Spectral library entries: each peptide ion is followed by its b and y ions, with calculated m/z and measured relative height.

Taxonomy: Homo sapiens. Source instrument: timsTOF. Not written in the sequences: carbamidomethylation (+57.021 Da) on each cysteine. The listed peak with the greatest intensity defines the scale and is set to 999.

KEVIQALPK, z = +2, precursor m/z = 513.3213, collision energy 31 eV
244.17	669	y2
357.21	999	b3
357.25	855	y3
428.29	483	y4
470.30	500	b4
556.35	203	y5
598.36	398	b5
669.39	906	b6
669.43	770	y6
768.50	940	y7
782.48	525	b7
879.53	500	b8
897.54	347	y8

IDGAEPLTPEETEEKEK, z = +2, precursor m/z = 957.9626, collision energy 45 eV
286.14	848	b3
357.18	858	b4
404.25	636	y3
486.22	585	b5
533.29	626	y4
696.36	999	b7
763.38	394	y6
797.40	797	b8
1021.47	383	y8
1118.52	757	y9
1219.57	565	y10
1429.71	232	y12

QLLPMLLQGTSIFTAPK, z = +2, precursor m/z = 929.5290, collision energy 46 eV
242.15	999	b2
315.20	351	y3
355.23	867	b3
416.25	220	y4
563.32	944	y5
583.33	779	b5
696.41	637	b6
809.50	362	b7
921.50	439	y9
994.58	604	b9
1049.56	626	y10
1095.62	340	b10
1162.65	670	y11
1406.77	702	y13